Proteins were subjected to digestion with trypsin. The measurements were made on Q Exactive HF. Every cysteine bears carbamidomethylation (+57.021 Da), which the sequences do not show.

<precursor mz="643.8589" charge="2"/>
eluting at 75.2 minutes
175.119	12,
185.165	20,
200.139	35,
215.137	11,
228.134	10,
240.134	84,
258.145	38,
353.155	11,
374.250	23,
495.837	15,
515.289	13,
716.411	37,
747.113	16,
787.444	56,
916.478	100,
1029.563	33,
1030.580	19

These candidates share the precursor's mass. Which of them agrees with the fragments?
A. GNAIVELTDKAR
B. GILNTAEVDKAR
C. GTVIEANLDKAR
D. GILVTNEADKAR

C, namely GTVIEANLDKAR. For the b and y ions, the match counts are 2 for A, 2 for B, 8 for C and 2 for D.

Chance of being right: 99%
Assignments: 916.478 [y(8)]; 240.134 [b(3)-H2O]; 787.444 [y(7)]; 258.145 [b(3)]; 716.411 [y(6)]; 200.139 [internal KA]; 1029.563 [y(9)]; 374.250 [y(3)]; 515.289 [y(9)^2+]; 175.119 [y(1)]; 228.134 [internal NL]